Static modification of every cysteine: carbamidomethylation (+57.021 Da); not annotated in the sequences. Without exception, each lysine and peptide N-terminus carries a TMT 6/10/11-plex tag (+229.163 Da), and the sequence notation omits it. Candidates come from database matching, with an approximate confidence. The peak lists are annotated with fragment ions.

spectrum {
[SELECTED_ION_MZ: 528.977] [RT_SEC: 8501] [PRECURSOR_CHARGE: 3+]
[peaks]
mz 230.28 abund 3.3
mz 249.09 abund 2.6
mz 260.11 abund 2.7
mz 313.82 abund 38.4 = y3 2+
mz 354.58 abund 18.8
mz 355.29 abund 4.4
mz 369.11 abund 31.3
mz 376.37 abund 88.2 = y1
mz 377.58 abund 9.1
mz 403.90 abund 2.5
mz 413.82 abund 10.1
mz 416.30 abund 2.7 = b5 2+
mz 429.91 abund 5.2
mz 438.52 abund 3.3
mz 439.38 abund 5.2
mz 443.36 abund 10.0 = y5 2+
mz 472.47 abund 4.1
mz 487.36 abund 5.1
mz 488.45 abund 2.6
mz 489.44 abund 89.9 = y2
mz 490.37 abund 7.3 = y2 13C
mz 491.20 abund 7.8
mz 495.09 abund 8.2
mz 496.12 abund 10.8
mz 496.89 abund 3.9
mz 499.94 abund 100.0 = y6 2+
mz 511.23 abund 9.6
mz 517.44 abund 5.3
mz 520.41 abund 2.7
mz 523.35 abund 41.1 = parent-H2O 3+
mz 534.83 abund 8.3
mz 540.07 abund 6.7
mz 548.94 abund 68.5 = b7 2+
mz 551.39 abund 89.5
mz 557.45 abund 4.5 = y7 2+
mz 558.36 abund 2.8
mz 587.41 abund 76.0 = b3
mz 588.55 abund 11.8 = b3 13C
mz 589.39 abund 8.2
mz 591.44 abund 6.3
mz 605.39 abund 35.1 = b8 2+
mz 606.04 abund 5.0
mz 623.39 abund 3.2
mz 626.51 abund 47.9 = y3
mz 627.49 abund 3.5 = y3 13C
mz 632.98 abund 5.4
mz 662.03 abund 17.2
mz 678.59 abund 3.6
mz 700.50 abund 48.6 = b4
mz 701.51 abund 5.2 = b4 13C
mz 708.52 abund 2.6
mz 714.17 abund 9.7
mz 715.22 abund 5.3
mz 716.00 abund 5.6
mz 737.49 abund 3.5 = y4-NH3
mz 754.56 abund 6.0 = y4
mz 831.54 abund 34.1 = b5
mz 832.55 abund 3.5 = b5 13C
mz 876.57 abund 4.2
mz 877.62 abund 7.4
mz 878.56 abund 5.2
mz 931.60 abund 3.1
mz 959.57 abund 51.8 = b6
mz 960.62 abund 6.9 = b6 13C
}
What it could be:
* LEDIMQHLK (confident, 99%)
Modifications: only the fixed ones
Formula: C65[13C]8H123N15[15N]2O19S
Calculated mass: 1583.9111 Da
Explained intensity: 69%
Neutral mass: 1583.909 Da
Order not fixed by the main ion series: L1-E2

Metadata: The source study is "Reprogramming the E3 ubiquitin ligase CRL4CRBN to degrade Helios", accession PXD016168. The sample analysed here came from Homo sapiens. Conditions of this sample: run type: fraction series; strain: Jurkat; material: cells; health: T-cell acute lymphoblastic leukemia cell line; time: 4 hours; tmt channels: vehicle (DMSO) x3, ALV1 1 µM, ALV2 1 µM; fraction: 18. enzyme=trypsin. Fragment spectra were generated by CID and measured on Orbitrap Fusion Lumos. Expect fragment mass errors of up to 0.5 m/z.